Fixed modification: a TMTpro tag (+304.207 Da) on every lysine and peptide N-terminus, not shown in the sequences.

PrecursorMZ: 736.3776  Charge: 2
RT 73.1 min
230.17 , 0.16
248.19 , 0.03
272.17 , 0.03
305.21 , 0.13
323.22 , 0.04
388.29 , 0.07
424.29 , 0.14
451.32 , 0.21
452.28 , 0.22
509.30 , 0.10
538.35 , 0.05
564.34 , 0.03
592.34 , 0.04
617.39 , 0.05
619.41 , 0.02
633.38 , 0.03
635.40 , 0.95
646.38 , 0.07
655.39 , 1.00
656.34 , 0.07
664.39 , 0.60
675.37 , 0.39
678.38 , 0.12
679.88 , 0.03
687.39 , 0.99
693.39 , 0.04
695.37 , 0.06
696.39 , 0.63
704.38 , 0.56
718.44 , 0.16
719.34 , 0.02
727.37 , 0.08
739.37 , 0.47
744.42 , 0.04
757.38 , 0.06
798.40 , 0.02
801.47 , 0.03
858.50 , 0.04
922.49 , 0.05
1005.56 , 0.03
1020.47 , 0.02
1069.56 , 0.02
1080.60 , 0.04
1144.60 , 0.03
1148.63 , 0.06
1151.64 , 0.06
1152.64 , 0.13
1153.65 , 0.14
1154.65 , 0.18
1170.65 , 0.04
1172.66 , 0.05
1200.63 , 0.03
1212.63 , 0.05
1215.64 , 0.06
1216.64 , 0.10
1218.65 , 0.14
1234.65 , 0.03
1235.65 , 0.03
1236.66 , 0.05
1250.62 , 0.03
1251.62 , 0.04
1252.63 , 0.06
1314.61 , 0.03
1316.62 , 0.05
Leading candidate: FGM(+15.99)T(+79.97)PSK
Probability: 99%
Calculated monoisotopic mass: 1470.7439 Da
Matched intensity: 46%
Cleavages seen: 6 of 6
Order not fixed by the main ion series: none
Fragment matches: 687.39 -> precursor-H3PO4++, 635.40 -> y3, 704.38 -> precursor-CH4SO++, 739.37 -> b4-H3PO4, 452.28 -> b1, 451.32 -> y1, 718.44 -> y4-H3PO4, 424.29 -> a1, 305.21 -> whole tag, 509.30 -> b2, 727.37 -> precursor-H2O++, 656.34 -> b3, 617.39 -> y3-H2O, 538.35 -> y2, 922.49 -> y6-H3PO4, 592.34 -> b3-CH4SO, 798.40 -> y4-H2O, 1020.47 -> y6

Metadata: Sample conditions: fraction: 5. Proteolytic enzyme: trypsin. Method used for fragmentation: HCD.